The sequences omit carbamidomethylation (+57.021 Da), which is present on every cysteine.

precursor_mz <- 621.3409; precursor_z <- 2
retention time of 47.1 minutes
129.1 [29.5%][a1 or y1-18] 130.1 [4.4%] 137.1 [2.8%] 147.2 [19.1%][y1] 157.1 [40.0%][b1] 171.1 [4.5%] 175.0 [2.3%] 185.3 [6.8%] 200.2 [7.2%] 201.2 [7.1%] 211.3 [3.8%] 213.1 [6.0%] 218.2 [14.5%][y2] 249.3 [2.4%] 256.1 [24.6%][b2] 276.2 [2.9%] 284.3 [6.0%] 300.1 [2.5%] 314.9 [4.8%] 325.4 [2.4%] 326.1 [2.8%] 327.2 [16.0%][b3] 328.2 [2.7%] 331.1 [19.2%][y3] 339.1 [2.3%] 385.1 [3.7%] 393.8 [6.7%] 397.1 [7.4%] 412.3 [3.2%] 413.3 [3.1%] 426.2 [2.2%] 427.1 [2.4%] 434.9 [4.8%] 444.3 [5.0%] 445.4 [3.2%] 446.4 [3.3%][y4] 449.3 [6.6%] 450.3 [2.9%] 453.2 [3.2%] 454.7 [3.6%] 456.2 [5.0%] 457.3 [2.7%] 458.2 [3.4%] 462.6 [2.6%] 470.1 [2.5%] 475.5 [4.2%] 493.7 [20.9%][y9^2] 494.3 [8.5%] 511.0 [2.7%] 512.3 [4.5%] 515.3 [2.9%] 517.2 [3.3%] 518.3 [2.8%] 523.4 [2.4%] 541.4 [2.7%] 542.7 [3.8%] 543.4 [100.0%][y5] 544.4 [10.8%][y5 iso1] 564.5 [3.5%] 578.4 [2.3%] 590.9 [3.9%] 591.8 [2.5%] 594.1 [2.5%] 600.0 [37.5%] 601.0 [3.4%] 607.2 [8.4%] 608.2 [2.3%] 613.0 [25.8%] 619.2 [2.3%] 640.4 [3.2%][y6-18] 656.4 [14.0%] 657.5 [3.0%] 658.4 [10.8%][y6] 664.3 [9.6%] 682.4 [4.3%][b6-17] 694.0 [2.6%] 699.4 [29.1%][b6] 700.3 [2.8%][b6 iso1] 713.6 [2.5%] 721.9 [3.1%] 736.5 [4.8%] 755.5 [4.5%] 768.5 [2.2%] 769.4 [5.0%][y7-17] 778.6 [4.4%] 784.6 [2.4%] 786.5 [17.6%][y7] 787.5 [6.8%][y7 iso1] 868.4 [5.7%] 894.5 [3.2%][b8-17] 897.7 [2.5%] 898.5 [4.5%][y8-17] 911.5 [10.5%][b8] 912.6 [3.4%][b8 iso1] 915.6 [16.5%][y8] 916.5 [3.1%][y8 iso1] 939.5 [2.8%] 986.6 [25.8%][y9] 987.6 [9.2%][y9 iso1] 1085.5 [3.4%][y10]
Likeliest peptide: [+43.0058]-LVAEKDPDLAK
Certainty: 90%
Competing matches: n/a
Chemical formula: C54H92N14O19; Precursor mass error: +0.7 ppm; Cleavages seen: 10 of 10; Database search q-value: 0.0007; Measured neutral mass: 1240.667 Da

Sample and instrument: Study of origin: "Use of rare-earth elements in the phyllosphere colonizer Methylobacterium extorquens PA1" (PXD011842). Origin (species): Methylorubrum extorquens PA1. Conditions of this sample: strain: PA1; material: bacterial cells. Proteins were cut into peptides with trypsin. MS instrument: Orbitrap Fusion | fragmentation: HCD. Expect fragment mass errors of up to 0.5 m/z.